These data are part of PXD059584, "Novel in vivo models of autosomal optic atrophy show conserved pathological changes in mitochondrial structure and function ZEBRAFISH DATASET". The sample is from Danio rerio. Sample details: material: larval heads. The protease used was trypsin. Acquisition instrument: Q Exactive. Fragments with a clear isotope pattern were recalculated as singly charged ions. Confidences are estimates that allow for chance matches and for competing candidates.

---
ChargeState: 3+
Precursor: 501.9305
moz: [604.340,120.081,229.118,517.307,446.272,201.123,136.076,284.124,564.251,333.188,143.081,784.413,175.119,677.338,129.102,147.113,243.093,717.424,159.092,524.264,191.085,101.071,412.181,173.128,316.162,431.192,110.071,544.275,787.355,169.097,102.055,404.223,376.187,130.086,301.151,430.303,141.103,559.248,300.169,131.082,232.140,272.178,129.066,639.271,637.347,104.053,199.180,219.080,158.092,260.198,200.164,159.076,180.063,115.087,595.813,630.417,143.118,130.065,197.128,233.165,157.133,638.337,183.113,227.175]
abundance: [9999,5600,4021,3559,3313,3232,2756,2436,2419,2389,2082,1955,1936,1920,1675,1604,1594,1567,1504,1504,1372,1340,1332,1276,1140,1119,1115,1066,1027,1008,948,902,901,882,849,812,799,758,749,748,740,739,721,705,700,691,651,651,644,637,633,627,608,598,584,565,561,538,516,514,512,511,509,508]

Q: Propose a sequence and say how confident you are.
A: VEFPADQLSALTGR [very strong, 99%]

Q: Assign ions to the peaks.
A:
m/z 604.34: y6
m/z 120.08: imm(F)
m/z 229.12: b2
m/z 517.31: y5
m/z 446.27: y4
m/z 201.12: a2
m/z 284.12: internal PAD
m/z 333.19: y3
m/z 175.12: y1
m/z 717.42: y7
m/z 101.07: imm(Q)
m/z 412.18: internal PADQ
m/z 316.16: y3-NH3
m/z 431.19: internal FPAD
m/z 544.28: b5
m/z 787.36: b7
m/z 169.10: internal PA
m/z 102.06: imm(E)
m/z 376.19: b3
m/z 141.10: internal PA-CO
m/z 131.08: internal SA-CO
m/z 232.14: y2
m/z 158.09: y1-NH3
m/z 159.08: internal SA
m/z 638.34: y12²⁺

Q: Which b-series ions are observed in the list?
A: b2, b3, b5 and b7.

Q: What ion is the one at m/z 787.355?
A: The identity of the m/z 787.355 peak is b7: the first 7 residues (VEFPADQ), charge 1+.